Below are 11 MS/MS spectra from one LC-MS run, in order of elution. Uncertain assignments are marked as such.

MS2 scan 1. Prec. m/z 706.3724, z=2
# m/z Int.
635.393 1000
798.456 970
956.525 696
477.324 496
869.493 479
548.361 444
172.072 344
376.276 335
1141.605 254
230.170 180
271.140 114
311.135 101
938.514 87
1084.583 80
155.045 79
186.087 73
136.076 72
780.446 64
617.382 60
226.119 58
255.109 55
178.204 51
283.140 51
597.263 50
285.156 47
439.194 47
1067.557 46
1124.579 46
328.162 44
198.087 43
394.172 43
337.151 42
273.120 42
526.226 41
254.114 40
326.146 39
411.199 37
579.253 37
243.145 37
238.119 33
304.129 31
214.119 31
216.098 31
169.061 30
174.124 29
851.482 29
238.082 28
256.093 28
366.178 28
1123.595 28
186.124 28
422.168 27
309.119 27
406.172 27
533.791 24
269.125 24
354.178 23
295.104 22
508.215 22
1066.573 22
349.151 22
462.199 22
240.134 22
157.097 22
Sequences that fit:
1) GNVGQSAYSATK[TMT6plex] [99%]
Molecular formula: C57[13C]4H99N16[15N]O21 | Explained intensity: 89% | Protein match: 3-oxoacyl-[acyl-carrier-protein] reductase (Cbr4, Q91VT4) | Taxon: Mus musculus
Fragment matches: y1 = 376.276, y2 = 477.324, y3 = 548.361, y4 = 635.393, y5 = 798.456, y6 = 869.493, y7 = 956.525, y8 = 1084.583, y9 = 1141.605, b2 = 172.072, b3 = 271.140, b4 = 328.162, y4-H2O = 617.382, y5-H2O = 780.446, y6-H2O = 851.482, y7-H2O = 938.514, y8-H2O = 1066.573, y8-NH3 = 1067.557, y8-H2O^2 = 533.791, y9-H2O = 1123.595, y9-NH3 = 1124.579, b2-NH3 = 155.045, b3-NH3 = 254.114, b4-NH3 = 311.135, b5-NH3 = 439.194, b6-NH3 = 526.226, b7-NH3 = 597.263, a3 = 243.145, int VG = 157.097, int GQ = 186.087, int NV-CO = 186.124, int QS-H2O = 198.087, int NV = 214.119, int QS = 216.098, int GQS-H2O = 255.109, int GQS = 273.120, int VGQ = 285.156, Imm-Y = 136.076, cleaved tag = 230.170

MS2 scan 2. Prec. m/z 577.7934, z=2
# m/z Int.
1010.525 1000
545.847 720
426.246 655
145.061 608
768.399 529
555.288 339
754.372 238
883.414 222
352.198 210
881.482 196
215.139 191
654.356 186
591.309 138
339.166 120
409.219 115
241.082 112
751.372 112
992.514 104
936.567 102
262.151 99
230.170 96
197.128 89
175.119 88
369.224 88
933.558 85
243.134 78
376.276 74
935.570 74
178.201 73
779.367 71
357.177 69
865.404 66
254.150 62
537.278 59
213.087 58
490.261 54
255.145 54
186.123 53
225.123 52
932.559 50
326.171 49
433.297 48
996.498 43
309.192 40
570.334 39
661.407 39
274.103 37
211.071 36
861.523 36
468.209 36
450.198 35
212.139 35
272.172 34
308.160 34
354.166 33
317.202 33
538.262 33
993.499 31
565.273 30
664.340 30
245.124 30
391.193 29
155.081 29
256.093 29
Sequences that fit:
1) SADAAAGEPLPR [30%]
2) something unlisted [70%]
Fragment matches: y1 = 175.119, y2 = 272.172, y9 = 881.482, b3 = 274.103, b10 = 883.414, y2-NH3 = 255.145, b3-H2O = 256.093, b10-H2O = 865.404

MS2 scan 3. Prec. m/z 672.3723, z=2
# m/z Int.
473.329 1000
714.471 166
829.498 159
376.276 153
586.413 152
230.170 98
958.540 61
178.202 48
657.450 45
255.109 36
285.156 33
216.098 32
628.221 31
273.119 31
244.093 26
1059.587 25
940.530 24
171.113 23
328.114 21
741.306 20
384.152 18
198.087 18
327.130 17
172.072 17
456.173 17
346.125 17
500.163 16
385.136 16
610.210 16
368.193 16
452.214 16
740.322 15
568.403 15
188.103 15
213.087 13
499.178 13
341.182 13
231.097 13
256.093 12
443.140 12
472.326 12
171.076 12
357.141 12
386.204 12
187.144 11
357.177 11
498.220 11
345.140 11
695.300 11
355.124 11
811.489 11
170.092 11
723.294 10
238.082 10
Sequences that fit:
1) IGNTEDGALPK[TMT6plex] [99%]
Molecular formula: C55[13C]4H99N14[15N]O20 | Explained intensity: 88% | Protein match: (E3-independent) E2 ubiquitin-conjugating enzyme UBE2O (Ube2o, Q6ZPJ3) | Taxon: Mus musculus
Fragment matches: y1 = 376.276, y2 = 473.329, y3 = 586.413, y4 = 657.450, y5 = 714.471, y6 = 829.498, y7 = 958.540, y8 = 1059.587, b2 = 171.113, b3 = 285.156, b4 = 386.204, y3-H2O = 568.403, y6-H2O = 811.489, y7-H2O = 940.530, b4-H2O = 368.193, b5-NH3 = 498.220, b8-H2O = 740.322, b8-NH3 = 741.306, int GN = 172.072, int NT-CO = 188.103, int NT-H2O = 198.087, int TE-H2O = 213.087, int NT = 216.098, int TE = 231.097, int DGA = 244.093, int GNT-H2O = 255.109, int GNT = 273.119, int NTE-H2O = 327.130, int TED-H2O = 328.114, int NTE = 345.140, int TED = 346.125, int DGAL = 357.177, cleaved tag = 230.170

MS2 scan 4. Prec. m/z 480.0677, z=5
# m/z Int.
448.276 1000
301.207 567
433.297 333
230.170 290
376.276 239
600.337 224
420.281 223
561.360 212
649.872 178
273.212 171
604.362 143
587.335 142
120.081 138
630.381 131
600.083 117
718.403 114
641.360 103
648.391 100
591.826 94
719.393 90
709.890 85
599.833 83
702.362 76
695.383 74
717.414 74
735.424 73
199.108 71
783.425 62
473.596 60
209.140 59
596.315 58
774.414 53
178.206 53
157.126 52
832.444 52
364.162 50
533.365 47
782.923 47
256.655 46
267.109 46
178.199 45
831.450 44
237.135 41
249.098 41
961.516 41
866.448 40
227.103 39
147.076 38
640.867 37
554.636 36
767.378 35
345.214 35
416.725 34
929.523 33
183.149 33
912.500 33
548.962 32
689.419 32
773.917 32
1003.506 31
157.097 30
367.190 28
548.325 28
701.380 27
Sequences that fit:
1) [TMT6plex]-AFLSSPEHVNRPIN[Deamidated]GNGK[TMT6plex] [70%]
2) [TMT6plex]-AFLSSPEHVNRPINGN[Deamidated]GK[TMT6plex] [20%]
Localization is not certain.
Fragment matches for the leading candidate: y1 = 376.276, y2 = 433.297, y4 = 604.362, y5 = 719.393, y7 = 929.523, y9^2 = 600.337, y10^2 = 649.872, y11^2 = 718.403, y13^2 = 831.450, y13^3 = 554.636, b1 = 301.207, b2 = 448.276, b3 = 561.360, b4 = 648.391, b5 = 735.424, b7 = 961.516, b12^2 = 782.923, y4-NH3 = 587.335, y5-NH3 = 702.362, y7-NH3 = 912.500, y9-NH3^2 = 591.826, y10-NH3^2 = 641.360, y11-NH3^2 = 709.890, y14-NH3^2 = 866.448, b4-H2O = 630.381, b5-H2O = 717.414, b12-H2O^2 = 773.917, b12-NH3^2 = 774.414, a1 = 273.212, a2 = 420.281, a3 = 533.365, parent^4 = 599.833, int PE-CO = 199.108, int HV-CO = 209.140, int PE = 227.103, int HV = 237.135, int EH-H2O = 249.098, int EH = 267.109, int PEH = 364.162, Imm-F = 120.081, cleaved tag = 230.170, parent^4 M+1 = 600.083, b12^2 M+1 = 783.425

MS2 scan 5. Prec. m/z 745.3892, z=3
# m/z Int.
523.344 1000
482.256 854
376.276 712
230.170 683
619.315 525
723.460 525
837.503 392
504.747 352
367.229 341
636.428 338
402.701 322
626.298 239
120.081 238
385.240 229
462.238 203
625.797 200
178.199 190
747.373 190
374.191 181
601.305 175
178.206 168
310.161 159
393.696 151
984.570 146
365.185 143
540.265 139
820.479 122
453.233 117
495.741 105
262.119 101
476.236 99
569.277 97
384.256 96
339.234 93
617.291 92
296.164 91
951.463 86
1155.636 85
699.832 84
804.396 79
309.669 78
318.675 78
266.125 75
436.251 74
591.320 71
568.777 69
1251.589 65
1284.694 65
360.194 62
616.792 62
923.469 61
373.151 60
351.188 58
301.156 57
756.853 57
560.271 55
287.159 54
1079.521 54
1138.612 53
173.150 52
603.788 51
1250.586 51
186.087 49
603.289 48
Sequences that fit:
1) [TMT6plex]-HN[Deamidated]HQGFGAGNFNSLFK[TMT6plex] [99%]
Molecular formula: C96[13C]8H150N26[15N]2O27 | Explained intensity: 85% | Protein match: 4-hydroxyphenylpyruvate dioxygenase (Hpd, P49429) | Taxon: Mus musculus
Fragment matches: y1 = 376.276, y2 = 523.344, y3 = 636.428, y4 = 723.460, y5 = 837.503, y6 = 984.570, y8 = 1155.636, b1 = 367.229, b2 = 482.256, b3 = 619.315, b3^2 = 310.161, b4 = 747.373, b4^2 = 374.191, b5 = 804.396, b5^2 = 402.701, b6 = 951.463, b6^2 = 476.236, b7^2 = 504.747, b8 = 1079.521, b8^2 = 540.265, b9^2 = 568.777, b10 = 1250.586, b10^2 = 625.797, y5-NH3 = 820.479, y8-NH3 = 1138.612, b3-H2O = 601.305, b3-H2O^2 = 301.156, b4-H2O^2 = 365.185, b5-H2O^2 = 393.696, b7-H2O^2 = 495.741, b10-H2O^2 = 616.792, a1 = 339.234, a3 = 591.320, a6 = 923.469, int QG = 186.087, int NF = 262.119, int HQ = 266.125, int FNSL = 462.238, Imm-F = 120.081, cleaved tag = 230.170, b9^2 M+1 = 569.277, b10-H2O^2 M+1 = 617.291, b10^2 M+1 = 626.298, b10 M+1 = 1251.589

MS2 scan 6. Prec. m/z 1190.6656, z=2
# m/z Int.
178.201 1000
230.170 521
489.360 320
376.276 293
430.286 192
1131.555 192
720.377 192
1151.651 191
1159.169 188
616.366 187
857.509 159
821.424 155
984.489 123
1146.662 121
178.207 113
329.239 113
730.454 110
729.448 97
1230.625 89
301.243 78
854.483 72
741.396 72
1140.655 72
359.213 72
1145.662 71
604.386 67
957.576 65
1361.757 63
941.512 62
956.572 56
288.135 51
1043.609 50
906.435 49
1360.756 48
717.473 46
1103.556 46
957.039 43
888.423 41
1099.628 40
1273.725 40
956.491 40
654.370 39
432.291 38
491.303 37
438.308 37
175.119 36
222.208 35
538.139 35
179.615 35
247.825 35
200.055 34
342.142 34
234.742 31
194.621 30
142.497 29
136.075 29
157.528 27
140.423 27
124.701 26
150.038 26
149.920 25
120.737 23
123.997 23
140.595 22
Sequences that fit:
1) [TMT6plex]-VTWIQVSTM[Oxidation]EELLDLK[TMT6plex] with an M+1 precursor [99%]
Molecular formula: C102[13C]8H181N21[15N]2O32S | Explained intensity: 37% | Protein match: Xanthine dehydrogenase/oxidase (Xdh, Q00519) | Taxon: Mus musculus
Fragment matches: y1 = 376.276, y2 = 489.360, y3 = 604.386, y4 = 717.473, b1 = 329.239, b2 = 430.286, b3 = 616.366, b4 = 729.448, b5 = 857.509, b6 = 956.572, b7 = 1043.609, a1 = 301.243, cleaved tag = 230.170, b4 M+1 = 730.454, b6 M+1 = 957.576

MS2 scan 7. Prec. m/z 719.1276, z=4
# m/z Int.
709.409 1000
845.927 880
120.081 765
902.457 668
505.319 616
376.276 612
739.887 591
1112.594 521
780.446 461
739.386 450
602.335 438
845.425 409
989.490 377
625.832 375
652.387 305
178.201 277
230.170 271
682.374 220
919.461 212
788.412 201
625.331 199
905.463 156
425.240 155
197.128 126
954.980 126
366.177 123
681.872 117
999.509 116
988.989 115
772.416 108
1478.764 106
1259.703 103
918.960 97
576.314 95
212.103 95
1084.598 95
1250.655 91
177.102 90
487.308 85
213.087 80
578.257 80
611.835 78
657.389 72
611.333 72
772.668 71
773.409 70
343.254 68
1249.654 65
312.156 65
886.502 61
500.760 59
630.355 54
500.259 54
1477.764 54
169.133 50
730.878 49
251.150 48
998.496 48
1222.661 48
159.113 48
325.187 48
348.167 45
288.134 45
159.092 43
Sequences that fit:
1) [TMT6plex]-LSGDWNPLHIDPDFASVAGFEK[TMT6plex] [99%]
Molecular formula: C127[13C]8H199N29[15N]2O38 | Explained intensity: 72% | Protein match: Peroxisomal multifunctional enzyme type 2 (Hsd17b4, P51660) | Taxon: Mus musculus
Fragment matches: y1 = 376.276, y2 = 505.319, y3 = 652.387, y4 = 709.409, y5 = 780.446, b1 = 343.254, b3 = 487.308, b4 = 602.335, b5 = 788.412, b6 = 902.457, b7 = 999.509, b8 = 1112.594, b9 = 1249.654, b9^2 = 625.331, b10^2 = 681.872, b11 = 1477.764, b11^2 = 739.386, b13^2 = 845.425, b14^2 = 918.960, b11-NH3^2 = 730.878, b16-H2O^2 = 988.989, b16-NH3^2 = 989.490, a8 = 1084.598, int NP = 212.103, int DP = 213.087, int LH = 251.150, int NPL = 325.187, int HID = 366.177, int PLHID = 576.314, Imm-F = 120.081, Imm-W = 159.092, cleaved tag = 230.170, b11^2 M+1 = 739.887, b14^2 M+1 = 919.461, b9 M+1 = 1250.655

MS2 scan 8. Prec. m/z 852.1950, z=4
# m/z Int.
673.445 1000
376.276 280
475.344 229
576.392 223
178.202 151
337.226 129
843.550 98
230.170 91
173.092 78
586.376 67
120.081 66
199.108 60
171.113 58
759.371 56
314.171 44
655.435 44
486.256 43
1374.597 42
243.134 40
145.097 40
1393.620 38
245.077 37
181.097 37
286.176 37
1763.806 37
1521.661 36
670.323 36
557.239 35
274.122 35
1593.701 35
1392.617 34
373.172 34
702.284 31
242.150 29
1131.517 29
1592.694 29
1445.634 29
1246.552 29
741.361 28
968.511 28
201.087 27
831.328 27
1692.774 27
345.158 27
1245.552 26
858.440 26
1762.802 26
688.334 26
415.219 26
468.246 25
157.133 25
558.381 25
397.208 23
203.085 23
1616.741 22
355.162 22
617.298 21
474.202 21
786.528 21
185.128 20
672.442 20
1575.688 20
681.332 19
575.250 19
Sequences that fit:
1) TAIEAMAAVFGGTQSLHTNSFDEALGLPTVK[TMT6plex] [90%]
Molecular formula: C148[13C]4H242N37[15N]O48S | Explained intensity: 77% | Protein match: Methylmalonyl-CoA mutase, mitochondrial (Mmut, P16332) | Taxon: Mus musculus
Fragment matches: y1 = 376.276, y2 = 475.344, y3 = 576.392, y4 = 673.445, y4^2 = 337.226, y5 = 786.528, y6 = 843.550, b2 = 173.092, b3 = 286.176, b4 = 415.219, b5 = 486.256, b6 = 617.298, b7 = 688.334, b8 = 759.371, b9 = 858.440, y3-H2O = 558.381, y4-H2O = 655.435, b4-H2O = 397.208, b5-H2O = 468.246, b7-H2O = 670.323, b8-H2O = 741.361, a2 = 145.097, int AI-CO = 157.133, int AV = 171.113, int PT-H2O = 181.097, int AI = 185.128, int PT = 199.108, int EA = 201.087, int AM = 203.085, int AAV = 242.150, int IE = 243.134, int DE = 245.077, int AMA = 274.122, int AIE = 314.171, int AMAA = 345.158, Imm-F = 120.081, cleaved tag = 230.170

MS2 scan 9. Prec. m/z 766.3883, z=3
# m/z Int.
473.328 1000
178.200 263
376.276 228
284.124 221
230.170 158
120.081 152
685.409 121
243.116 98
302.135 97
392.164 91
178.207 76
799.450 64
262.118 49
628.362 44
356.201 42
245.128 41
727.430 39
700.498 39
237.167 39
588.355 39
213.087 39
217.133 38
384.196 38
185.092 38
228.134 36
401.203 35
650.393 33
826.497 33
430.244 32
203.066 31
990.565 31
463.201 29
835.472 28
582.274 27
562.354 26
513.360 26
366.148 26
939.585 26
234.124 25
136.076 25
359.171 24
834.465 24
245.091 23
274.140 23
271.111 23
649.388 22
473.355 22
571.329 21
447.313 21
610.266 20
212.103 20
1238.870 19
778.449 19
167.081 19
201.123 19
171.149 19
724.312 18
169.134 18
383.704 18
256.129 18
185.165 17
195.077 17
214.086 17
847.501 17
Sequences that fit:
1) DSVVLNFNPFM[Oxidation]AFNPDPK[TMT6plex] [85%]
2) something unlisted [15%]
Molecular formula: C103[13C]4H158N23[15N]O30S | Explained intensity: 68% | Protein match: Carnitine O-palmitoyltransferase 2, mitochondrial (Cpt2, P52825) | Taxon: Mus musculus
Fragment matches: y1 = 376.276, y2 = 473.328, y2^2 = 237.167, y3 = 588.355, y4 = 685.409, y5 = 799.450, b2 = 203.066, b3 = 302.135, b4 = 401.203, y3-NH3 = 571.329, b3-H2O = 284.124, a3 = 274.140, int PD-CO = 185.092, int NP = 212.103, int PD = 213.087, int PF-CO = 217.133, int LN = 228.134, int NF-CO = 234.124, int PF = 245.128, int NF = 262.118, int FNP = 359.171, int FM[Oxidation]A = 366.148, int PFM[Oxidation] = 392.164, int PFM[Oxidation]A = 463.201, int PFM[Oxidation]AF = 610.266, int PFM[Oxidation]AFN = 724.312, Imm-F = 120.081, cleaved tag = 230.170

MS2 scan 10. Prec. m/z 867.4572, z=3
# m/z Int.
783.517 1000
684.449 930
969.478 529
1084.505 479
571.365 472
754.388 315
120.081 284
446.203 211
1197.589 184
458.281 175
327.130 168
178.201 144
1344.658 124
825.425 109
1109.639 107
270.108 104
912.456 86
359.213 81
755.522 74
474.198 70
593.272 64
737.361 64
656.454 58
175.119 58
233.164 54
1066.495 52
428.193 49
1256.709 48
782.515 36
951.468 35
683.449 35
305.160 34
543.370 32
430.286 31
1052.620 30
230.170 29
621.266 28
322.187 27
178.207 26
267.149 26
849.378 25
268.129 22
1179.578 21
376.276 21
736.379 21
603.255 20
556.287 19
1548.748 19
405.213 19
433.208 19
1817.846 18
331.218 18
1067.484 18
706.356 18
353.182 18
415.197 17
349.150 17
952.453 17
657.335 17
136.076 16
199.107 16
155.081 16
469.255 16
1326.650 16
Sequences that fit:
1) [TMT6plex]-EVLLVPGN[Deamidated]GFFIDGSAPTSFFR [95%]
Molecular formula: C120[13C]4H183N26[15N]O34 | Explained intensity: 88% | Protein match: Kynurenine/alpha-aminoadipate aminotransferase, mitochondrial (Aadat, Q9WVM8) | Taxon: Mus musculus
Fragment matches: y1 = 175.119, y2 = 322.187, y3 = 469.255, y4 = 556.287, y5 = 657.335, y6 = 754.388, y7 = 825.425, y8 = 912.456, y9 = 969.478, y10 = 1084.505, y11 = 1197.589, y12 = 1344.658, y14 = 1548.748, y17 = 1817.846, b1 = 359.213, b2 = 458.281, b3 = 571.365, b4 = 684.449, b5 = 783.517, b8 = 1052.620, b9 = 1109.639, b10 = 1256.709, y2-NH3 = 305.160, y6-H2O = 736.379, y6-NH3 = 737.361, y9-H2O = 951.468, y9-NH3 = 952.453, y10-H2O = 1066.495, y10-NH3 = 1067.484, y11-H2O = 1179.578, y12-H2O = 1326.650, a1 = 331.218, a2 = 430.286, a3 = 543.370, a4 = 656.454, a5 = 755.522, int PG = 155.081, int PT = 199.107, int PGN[Deamidated] = 270.108, int PGN[Deamidated]G = 327.130, int FIDG = 433.208, int PGN[Deamidated]GF = 474.198, int PGN[Deamidated]GFF = 621.266, Imm-F = 120.081, cleaved tag = 230.170

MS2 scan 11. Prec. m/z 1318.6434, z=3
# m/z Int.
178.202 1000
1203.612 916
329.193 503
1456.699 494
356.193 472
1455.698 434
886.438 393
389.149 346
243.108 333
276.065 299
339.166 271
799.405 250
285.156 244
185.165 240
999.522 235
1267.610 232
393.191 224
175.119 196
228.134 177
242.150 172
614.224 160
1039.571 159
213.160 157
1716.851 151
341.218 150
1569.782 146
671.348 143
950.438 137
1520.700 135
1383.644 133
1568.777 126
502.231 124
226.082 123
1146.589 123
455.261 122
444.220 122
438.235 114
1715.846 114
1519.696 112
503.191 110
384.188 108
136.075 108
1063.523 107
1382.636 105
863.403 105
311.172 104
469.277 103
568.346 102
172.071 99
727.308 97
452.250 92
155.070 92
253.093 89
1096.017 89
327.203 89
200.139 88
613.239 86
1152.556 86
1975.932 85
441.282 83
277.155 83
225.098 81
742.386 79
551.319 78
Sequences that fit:
1) VLQNLC[Carbamidomethyl]DLYALNGILTNSGDFLHDGFLSGAQVDM[Oxidation]AR [90%]
Molecular formula: C172H269N47O56S2 | Explained intensity: 66% | Protein match: Peroxisomal acyl-coenzyme A oxidase 2 (Acox2, Q9QXD1) | Taxon: Mus musculus
Fragment matches: y1 = 175.119, y3 = 393.191, y8 = 863.403, y9 = 950.438, y10 = 1063.523, y12 = 1267.610, y13 = 1382.636, y14 = 1519.696, b2 = 213.160, b3 = 341.218, b4 = 455.261, b5 = 568.346, y3-CH4SO = 329.193, y4-CH4SO = 444.220, y6-CH4SO = 671.348, y7-CH4SO = 742.386, y8-CH4SO = 799.405, y9-CH4SO = 886.438, y10-CH4SO = 999.522, y11-CH4SO = 1146.589, y12-CH4SO = 1203.612, y14-CH4SO = 1455.698, y15-CH4SO = 1568.777, y16-CH4SO = 1715.846, b4-NH3 = 438.235, b5-NH3 = 551.319, a2 = 185.165, int LNG = 285.156, int LQN = 356.193, int LC[Carbamidomethyl]D = 389.149, int LQNL = 469.277, int LC[Carbamidomethyl]DL = 502.231, int NLC[Carbamidomethyl]D = 503.191, Imm-Y = 136.075, y13 M+1 = 1383.644, y14-CH4SO M+1 = 1456.699, y14 M+1 = 1520.700, y15-CH4SO M+1 = 1569.782, y16-CH4SO M+1 = 1716.851

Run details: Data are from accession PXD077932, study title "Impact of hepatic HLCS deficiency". Material from Mus musculus was analysed. Conditions of this sample: run type: fraction series; material: liver; genotype: Hlcs floxed; time: 24 h fasted; tmt mix: eGFP-injected control and iCre-injected Hlcs liver knockout; fraction: 9. Digestion was done with trypsin. For these measurements the instrument was Orbitrap Fusion Lumos and fragmentation was done by HCD.